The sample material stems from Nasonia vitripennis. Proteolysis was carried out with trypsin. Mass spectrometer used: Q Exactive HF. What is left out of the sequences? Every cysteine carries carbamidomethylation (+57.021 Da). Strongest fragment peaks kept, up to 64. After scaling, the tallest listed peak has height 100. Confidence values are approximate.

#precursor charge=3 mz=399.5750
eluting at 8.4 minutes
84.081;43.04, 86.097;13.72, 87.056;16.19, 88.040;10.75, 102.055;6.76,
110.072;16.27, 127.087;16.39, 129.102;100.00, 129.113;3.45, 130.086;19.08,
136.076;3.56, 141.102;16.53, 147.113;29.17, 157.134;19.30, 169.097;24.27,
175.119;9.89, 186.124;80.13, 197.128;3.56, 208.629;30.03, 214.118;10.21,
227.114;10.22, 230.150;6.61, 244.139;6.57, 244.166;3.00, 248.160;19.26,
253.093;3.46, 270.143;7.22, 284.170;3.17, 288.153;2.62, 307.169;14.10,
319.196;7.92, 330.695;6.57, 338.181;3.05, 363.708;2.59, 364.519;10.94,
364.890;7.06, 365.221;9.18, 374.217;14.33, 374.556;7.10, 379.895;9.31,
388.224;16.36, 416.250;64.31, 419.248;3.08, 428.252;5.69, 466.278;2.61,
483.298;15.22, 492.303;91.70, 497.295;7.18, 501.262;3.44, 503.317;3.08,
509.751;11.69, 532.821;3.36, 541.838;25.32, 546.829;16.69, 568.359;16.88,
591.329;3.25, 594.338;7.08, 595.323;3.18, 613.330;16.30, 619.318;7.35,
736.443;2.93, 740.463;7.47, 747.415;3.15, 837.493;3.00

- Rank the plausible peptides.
  NVSRPVKPATK
Conf.: 0.99

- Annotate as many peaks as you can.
  147.113 = y(1); 248.160 = y(2); 319.196 = y(3); 416.250 = y(4); 208.629 = y(4)(2+); 740.463 = y(7); 492.303 = y(9)(2+); 541.838 = y(10)(2+); 214.118 = b(2); 129.102 = y(1)-H2O; 130.086 = y(1)-NH3; 230.150 = y(2)-H2O; 483.298 = y(9)-H2O(2+); 466.278 = b(9)-H2O(2+); 87.056 = a(1); 186.124 = a(2); 141.102 = PA-CO internal; 169.097 = PA internal; 197.128 = PV internal; 244.139 = SR internal; 270.143 = PAT internal; 84.081 = immonium K-NH3; 129.113 = immonium R